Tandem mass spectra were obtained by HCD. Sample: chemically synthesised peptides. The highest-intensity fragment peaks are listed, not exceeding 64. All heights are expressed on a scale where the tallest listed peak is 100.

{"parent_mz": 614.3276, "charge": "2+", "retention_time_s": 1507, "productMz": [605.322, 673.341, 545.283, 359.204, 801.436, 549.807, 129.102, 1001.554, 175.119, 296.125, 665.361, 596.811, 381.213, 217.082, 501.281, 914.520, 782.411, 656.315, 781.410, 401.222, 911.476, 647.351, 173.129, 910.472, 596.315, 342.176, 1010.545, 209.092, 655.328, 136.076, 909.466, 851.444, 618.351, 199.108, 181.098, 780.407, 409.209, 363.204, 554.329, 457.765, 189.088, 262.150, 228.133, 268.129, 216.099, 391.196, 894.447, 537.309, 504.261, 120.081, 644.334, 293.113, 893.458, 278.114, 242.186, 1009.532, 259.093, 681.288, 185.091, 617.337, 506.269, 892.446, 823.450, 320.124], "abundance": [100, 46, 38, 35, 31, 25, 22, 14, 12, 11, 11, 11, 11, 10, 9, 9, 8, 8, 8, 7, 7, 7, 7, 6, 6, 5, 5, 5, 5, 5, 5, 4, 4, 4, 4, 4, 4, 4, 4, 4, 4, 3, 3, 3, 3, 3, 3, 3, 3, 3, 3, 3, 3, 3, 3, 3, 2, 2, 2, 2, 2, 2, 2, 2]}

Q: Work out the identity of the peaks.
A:
y1: 175.119
y2: 262.150
y3: 359.204
y4: 545.283
y5: 673.341
y6: 801.436
y6²⁺: 401.222
y7: 914.520
y7²⁺: 457.765
y8: 1001.554
y8²⁺: 501.281
y9²⁺: 549.807
y3-NH3: 342.176
y5-H2O: 655.328
y5-NH3: 656.315
b2-H2O: 209.092
b3-H2O: 296.125
b4-H2O: 409.209
b5-H2O: 537.309
b6-H2O: 665.361
b7-H2O: 851.444
a2: 199.108
precursor-H2O²⁺: 605.322
internal PS: 185.091
internal LK: 242.186
internal PSLKQ: 554.329

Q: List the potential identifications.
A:
- EPSLKQWPSR, probability 0.99

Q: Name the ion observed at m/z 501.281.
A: The signal at m/z 501.281 is annotated y8²⁺: the last 8 residues (SLKQWPSR), charge 2+.

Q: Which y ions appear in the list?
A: y1, y2, y3, y4, y5, y6, y7, y8 and y9.

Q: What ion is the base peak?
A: The peak at m/z 605.322 is the ion precursor-H2O²⁺, which here means the whole peptide after loss of water.

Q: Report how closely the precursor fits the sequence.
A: Referenced to the computed m/z of 614.3277, the error is -0.1 ppm.